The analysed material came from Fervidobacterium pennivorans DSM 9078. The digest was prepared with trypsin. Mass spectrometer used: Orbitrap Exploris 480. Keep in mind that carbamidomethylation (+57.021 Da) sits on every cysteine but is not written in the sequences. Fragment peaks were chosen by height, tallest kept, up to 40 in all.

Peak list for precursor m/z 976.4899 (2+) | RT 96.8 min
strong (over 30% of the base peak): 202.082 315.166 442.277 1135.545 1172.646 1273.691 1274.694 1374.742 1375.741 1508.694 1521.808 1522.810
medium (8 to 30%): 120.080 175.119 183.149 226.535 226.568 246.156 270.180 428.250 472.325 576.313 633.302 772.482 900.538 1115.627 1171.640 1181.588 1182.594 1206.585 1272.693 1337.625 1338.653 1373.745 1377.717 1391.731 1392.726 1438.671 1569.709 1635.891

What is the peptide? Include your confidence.
IVGLMTMAPYIEPEMTR
Assignment confidence: near certain
Not ruled out: n/a

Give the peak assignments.
175.12 = y(1)+ +R | 633.30 = y(5)+ | 1135.55 = y(9)+ | 1206.59 = y(10)+ +A | 1337.63 = y(11)+ +M | 1438.67 = y(12)+ +T | 1569.71 = y(13)+ +M | 270.18 = b(3)+ +IVG

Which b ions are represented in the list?
b3.

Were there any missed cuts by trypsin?
None present.

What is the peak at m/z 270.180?
Ion: b(3)+. m/z: 270.180. Corresponds to the first 3 residues (IVG), charge 1+.

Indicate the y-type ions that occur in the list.
y1, y5, y9, y10, y11, y12 and y13.